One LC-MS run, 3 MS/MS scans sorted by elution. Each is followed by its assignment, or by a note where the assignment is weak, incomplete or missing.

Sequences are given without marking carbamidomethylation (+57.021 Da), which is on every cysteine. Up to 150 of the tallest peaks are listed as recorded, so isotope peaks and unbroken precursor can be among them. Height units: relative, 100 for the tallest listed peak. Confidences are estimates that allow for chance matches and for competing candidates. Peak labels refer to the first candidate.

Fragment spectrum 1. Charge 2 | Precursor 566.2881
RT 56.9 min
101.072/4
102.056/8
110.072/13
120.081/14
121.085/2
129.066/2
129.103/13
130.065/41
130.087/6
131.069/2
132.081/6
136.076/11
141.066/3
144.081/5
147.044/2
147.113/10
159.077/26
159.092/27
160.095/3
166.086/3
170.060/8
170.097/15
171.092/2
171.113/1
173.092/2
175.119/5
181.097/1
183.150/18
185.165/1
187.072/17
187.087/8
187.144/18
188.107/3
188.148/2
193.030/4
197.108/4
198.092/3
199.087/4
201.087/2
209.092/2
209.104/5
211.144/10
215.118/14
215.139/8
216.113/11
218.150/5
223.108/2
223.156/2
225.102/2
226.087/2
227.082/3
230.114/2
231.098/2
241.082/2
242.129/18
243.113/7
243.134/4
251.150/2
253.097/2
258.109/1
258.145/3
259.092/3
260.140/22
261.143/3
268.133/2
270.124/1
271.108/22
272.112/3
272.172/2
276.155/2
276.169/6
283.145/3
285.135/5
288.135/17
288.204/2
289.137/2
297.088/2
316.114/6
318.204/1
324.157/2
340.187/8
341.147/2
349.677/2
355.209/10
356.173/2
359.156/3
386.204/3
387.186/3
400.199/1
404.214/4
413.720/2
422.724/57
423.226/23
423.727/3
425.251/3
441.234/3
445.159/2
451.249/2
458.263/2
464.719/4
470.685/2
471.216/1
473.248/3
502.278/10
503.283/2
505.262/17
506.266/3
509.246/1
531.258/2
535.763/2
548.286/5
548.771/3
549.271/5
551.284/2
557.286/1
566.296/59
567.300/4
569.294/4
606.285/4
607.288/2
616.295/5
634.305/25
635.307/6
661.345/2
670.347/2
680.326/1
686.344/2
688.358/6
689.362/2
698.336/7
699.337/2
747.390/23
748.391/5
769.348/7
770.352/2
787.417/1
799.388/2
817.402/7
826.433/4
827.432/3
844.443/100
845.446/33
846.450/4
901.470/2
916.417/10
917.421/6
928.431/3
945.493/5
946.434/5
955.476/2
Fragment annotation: y1+ +K = 147.113; y2+ +E = 276.155; y3+ +Q = 404.214; y4+ +T = 505.262; y5+ +E = 634.305; y6+ +L = 747.390; y7+ +P = 844.443; y7++ = 422.724; y8+ +T = 945.493; y8++ = 473.248; b2+ +WT = 288.135; y1-H2O+ = 129.103; y1-NH3+ = 130.087; y2-H2O+ = 258.145; y3-H2O+ = 386.204; y3-NH3+ = 387.186; y5-H2O+ = 616.295; y7-H2O+ = 826.433; y7-H2O++ = 413.720; b2-H2O+ = 270.124; a2+ = 260.140; precursor-H2O++ = 557.286; int. PLE = 340.187; int. ETQ-H2O = 341.147; int. ETQ = 359.156; int. TPLE = 441.234; int. PLETQ = 569.294; int. PLETQE = 698.336; immonium Q = 101.072; immonium E = 102.056; immonium W = 159.092; immonium W isotope = 160.095; a2+ isotope = 261.143; b2+ isotope = 289.137; y7++ isotope = 423.226; y7++ 2nd isotope = 423.727; y4+ isotope = 506.266; y5+ isotope = 635.307; int. PLETQE isotope = 699.337; y6+ isotope = 748.391; y7-H2O+ isotope = 827.432; y7+ isotope = 845.446; y7+ 2nd isotope = 846.450
Best hit: WTPLETQEK
Posterior probability: 99%
Protein match: Polypeptide N-acetylgalactosaminyltransferase 6 (GALNT6, Q8NCL4)
Taxon: Homo sapiens
Order not fixed by the main ion series: none

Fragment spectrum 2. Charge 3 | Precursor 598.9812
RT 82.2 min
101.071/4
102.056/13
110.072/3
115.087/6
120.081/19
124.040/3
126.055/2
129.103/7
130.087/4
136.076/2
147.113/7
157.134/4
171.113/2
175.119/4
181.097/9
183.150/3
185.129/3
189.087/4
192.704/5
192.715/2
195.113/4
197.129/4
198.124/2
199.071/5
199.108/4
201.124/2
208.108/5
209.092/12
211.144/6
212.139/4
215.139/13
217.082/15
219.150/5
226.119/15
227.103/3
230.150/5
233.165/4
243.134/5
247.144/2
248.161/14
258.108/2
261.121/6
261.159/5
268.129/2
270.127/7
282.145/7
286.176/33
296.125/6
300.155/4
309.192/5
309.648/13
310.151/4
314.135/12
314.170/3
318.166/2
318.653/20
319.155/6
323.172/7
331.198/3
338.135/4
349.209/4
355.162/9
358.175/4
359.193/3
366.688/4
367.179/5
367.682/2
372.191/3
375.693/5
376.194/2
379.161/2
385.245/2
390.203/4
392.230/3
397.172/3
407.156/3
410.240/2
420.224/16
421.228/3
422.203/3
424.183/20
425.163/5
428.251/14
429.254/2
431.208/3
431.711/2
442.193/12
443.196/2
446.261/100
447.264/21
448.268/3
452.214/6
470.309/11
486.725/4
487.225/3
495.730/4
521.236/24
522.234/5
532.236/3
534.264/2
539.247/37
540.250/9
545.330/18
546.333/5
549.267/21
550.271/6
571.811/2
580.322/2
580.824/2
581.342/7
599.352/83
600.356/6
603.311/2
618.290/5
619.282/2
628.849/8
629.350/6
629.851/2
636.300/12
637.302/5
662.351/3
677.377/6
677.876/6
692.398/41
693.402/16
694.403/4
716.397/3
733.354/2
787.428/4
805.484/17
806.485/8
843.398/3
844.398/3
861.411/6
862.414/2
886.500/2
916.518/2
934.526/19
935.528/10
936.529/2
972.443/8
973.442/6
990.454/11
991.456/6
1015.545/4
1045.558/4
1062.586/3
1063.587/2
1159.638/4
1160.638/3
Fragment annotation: y1+ +K = 147.113; y2+ +T = 248.161; y3+ +T = 349.209; y4+ +P = 446.261; y5+ +V = 545.330; y6+ +F = 692.398; y7+ +I = 805.484; y8+ +E = 934.526; y9+ +Q = 1062.586; y10+ +P = 1159.638; y10++ = 580.322; y11++ +P = 628.849; y12++ +P = 677.377; b2+ +QP = 226.119; b4+ +SQ[Deamidated] = 442.193; b5+ +P = 539.247; b6+ +P = 636.300; b7+ +P = 733.354; b8+ +Q = 861.411; b9+ +E = 990.454; y1-H2O+ = 129.103; y1-NH3+ = 130.087; y2-H2O+ = 230.150; y3-H2O+ = 331.198; y4-H2O+ = 428.251; y8-H2O+ = 916.518; y9-NH3+ = 1045.558; y10-NH3++ = 571.811; b2-H2O+ = 208.108; b2-NH3+ = 209.092; b3-NH3+ = 296.125; b4-H2O+ = 424.183; b4-NH3+ = 425.163; b5-H2O+ = 521.236; b6-H2O+ = 618.290; b8-H2O+ = 843.398; b9-H2O+ = 972.443; a1+ = 101.071; a2+ = 198.124; int. PT-CO = 171.113; int. PT-H2O = 181.097; int. SQ[Deamidated]-CO = 189.087; int. PP = 195.113; int. VP = 197.129; int. SQ[Deamidated]-H2O = 199.071; int. PT = 199.108; int. EI-CO = 215.139; int. SQ[Deamidated] = 217.082; int. FV-CO = 219.150; int. Q[Deamidated]P = 227.103; int. IF-CO = 233.165; int. EI = 243.134; int. FV = 247.144; int. QE = 258.108; int. IF = 261.159; int. PTT-H2O = 282.145; int. PTT = 300.155; int. PSQ[Deamidated] = 314.135; int. PPQ = 323.172; int. PQE = 355.162; int. EIF-H2O = 372.191; int. EIF = 390.203; int. PPPQ = 420.224; int. PPQE = 452.214; int. PPPQE = 549.267; int. PPPQEI = 662.351; immonium E = 102.056; immonium F = 120.081; int. PPPQ isotope = 421.228; y4-H2O+ isotope = 429.254; b4+ isotope = 443.196; y4+ isotope = 447.264; y4+ 2nd isotope = 448.268; b5-H2O+ isotope = 522.234; b5+ isotope = 540.250; y5+ isotope = 546.333; int. PPPQE isotope = 550.271; y10++ isotope = 580.824; y11++ isotope = 629.350; y11++ 2nd isotope = 629.851; b6+ isotope = 637.302; y12++ isotope = 677.876; y6+ isotope = 693.402; y6+ 2nd isotope = 694.403; y7+ isotope = 806.485; b8-H2O+ isotope = 844.398; b8+ isotope = 862.414; y8+ isotope = 935.528; y8+ 2nd isotope = 936.529; b9-H2O+ isotope = 973.442; b9+ isotope = 991.456; y9+ isotope = 1063.587; y10+ isotope = 1160.638
Best hit: QPSQ[Deamidated]PPPQEIFVPTTK
Posterior probability: 60%
Lower-ranked matches: Q[Deamidated]PSQPPPQEIFVPTTK - 35%
The doubt is over which residue is modified.
Protein match: Small proline-rich protein 3 (SPRR3, Q9UBC9)
Taxon: Homo sapiens

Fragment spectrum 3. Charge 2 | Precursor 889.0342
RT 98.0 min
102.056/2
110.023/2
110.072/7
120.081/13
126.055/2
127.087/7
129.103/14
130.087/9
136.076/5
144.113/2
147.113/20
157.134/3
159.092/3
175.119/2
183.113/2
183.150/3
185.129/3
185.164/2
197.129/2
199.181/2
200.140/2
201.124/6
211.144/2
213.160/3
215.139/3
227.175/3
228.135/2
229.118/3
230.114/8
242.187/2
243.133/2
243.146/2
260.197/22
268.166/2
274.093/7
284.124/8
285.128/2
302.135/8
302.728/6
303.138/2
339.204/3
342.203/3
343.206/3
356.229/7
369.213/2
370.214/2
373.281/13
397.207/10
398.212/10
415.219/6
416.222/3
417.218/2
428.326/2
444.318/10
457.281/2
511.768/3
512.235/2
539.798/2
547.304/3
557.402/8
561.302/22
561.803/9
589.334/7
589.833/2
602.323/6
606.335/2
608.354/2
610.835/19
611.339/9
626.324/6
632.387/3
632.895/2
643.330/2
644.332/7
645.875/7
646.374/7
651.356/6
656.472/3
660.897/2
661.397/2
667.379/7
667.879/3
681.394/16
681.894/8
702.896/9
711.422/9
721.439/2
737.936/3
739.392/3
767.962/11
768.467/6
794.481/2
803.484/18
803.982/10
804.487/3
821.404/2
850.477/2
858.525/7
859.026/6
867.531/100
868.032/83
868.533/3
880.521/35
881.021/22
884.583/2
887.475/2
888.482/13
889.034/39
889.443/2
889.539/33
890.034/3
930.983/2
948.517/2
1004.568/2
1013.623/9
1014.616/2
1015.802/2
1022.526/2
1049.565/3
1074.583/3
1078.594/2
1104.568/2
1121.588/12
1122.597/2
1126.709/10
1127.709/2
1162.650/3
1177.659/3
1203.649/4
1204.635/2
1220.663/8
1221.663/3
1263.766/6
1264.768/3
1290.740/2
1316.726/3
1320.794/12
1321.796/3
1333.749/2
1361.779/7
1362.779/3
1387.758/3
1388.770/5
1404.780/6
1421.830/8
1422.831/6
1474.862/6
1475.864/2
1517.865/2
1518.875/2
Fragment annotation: y1+ +K = 147.113; y2+ +L = 260.197; y3+ +L = 373.281; y4+ +A = 444.318; y5+ +L = 557.402; y6+ +V = 656.472; y8+ +EV = 884.583; y9+ +E = 1013.623; y10+ +L = 1126.709; y11+ +H = 1263.766; y11++ = 632.387; y12+ +G = 1320.794; y12++ = 660.897; y13+ +T = 1421.830; y13++ = 711.422; y14++ +L = 767.962; y15++ +A = 803.484; b2+ +[Carbamyl]-KA = 243.146; b3+ +L = 356.229; b4+ +T = 457.281; b6+ +GH = 651.356; b9+ +LEE = 1022.526; b9++ = 511.768; b10+ +V = 1121.588; b10++ = 561.302; b11+ +V = 1220.663; b11++ = 610.835; b12+ +L = 1333.749; b12++ = 667.379; b13+ +A = 1404.780; b13++ = 702.896; b14+ +L = 1517.865; y1-H2O+ = 129.103; y1-NH3+ = 130.087; y2-H2O+ = 242.187; y15-H2O++ = 794.481; b3-NH3+ = 339.204; b10-NH3+ = 1104.568; b11-NH3++ = 602.323; b12-NH3+ = 1316.726; b13-NH3+ = 1387.758; a1+ = 144.113; precursor-NH3++ = 880.521; precursor++ = 889.034; int. AL-CO = 157.134; int. AL = 185.129; int. VL-CO = 185.164; int. LT-H2O = 197.129; int. LL-CO = 199.181; int. EV-CO = 201.124; int. VL = 213.160; int. LT = 215.139; int. LL = 227.175; int. EV = 229.118; int. LE = 243.133; immonium E = 102.056; immonium H = 110.072; b10++ isotope = 561.803; b11++ isotope = 611.339; y11++ isotope = 632.895; y12++ isotope = 661.397; b12++ isotope = 667.879; y14++ isotope = 768.467; y15++ isotope = 803.982; y15++ 2nd isotope = 804.487; precursor-NH3++ isotope = 881.021; precursor++ isotope = 889.539; precursor++ 2nd isotope = 890.034; b10+ isotope = 1122.597; y10+ isotope = 1127.709; b11+ isotope = 1221.663; y11+ isotope = 1264.768; y12+ isotope = 1321.796; y13+ isotope = 1422.831; b14+ isotope = 1518.875
Best hit: [Carbamyl]-KALTGHLEEVVLALLK
Posterior probability: 99%
Protein match: Annexin A1 (ANXA1, P04083)
Taxon: Homo sapiens
Order not fixed by the main ion series: none

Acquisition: Source organism: Homo sapiens. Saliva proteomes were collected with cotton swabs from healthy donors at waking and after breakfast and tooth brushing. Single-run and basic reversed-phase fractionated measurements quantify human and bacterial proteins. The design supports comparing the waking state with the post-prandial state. Experimental condition: material: saliva; clinical group: healthy; fraction: 3. Protease: trypsin. The spectra were recorded with HCD fragmentation.